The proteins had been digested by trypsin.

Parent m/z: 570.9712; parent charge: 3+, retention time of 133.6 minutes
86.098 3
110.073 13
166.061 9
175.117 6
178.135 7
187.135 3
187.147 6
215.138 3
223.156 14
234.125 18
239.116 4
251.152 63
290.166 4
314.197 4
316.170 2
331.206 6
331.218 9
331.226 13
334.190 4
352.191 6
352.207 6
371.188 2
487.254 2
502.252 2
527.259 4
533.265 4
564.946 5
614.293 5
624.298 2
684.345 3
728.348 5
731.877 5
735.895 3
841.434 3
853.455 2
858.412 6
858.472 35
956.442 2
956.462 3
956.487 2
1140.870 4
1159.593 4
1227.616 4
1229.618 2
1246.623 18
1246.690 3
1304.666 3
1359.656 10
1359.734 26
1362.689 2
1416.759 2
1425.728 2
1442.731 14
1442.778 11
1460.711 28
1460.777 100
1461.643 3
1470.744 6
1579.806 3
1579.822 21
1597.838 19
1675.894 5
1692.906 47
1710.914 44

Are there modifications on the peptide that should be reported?
No, nothing to report.

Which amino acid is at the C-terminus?
The residue is arginine (R).

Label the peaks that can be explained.
- 175.12: y1 +R
- 331.22: y2 +R
- 316.17: y5++ +GQD
- 858.47: y7 +LN
- 487.25: y8++ +D
- 1159.59: y10 +SV
- 1246.62: y11 +S
- 1359.73: y12 +L
- 1460.78: y13 +T
- 1597.84: y14 +H
- 251.15: b2 +LH
- 352.19: b3 +T
- 853.46: b8
- 314.20: y2-NH3
- 614.29: y5-NH3
- 728.35: y6-NH3
- 841.43: y7-NH3
- 956.46: y8-NH3
- 1229.62: y11-NH3
- 1442.73: y13-H2O
- 1579.81: y14-H2O
- 334.19: b3-H2O
- 624.30: b12-H2O++
- 1362.69: b13-H2O
- 223.16: a2
- 564.95: prec-H2O+++
- 1710.91: prec
- 187.15: int TL-CO
- 215.14: int TL
- 239.12: int HT
- 352.21: int HTL
- 86.10: immonium L/I
- 110.07: immonium H

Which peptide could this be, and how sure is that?
LHTLSSVDLNGQDRR
Probability: 0.99
Other contenders: none

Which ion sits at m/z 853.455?
The peak at m/z 853.455 is the ion b8, which here means the first 8 residues (LHTLSSVD), charge 1+.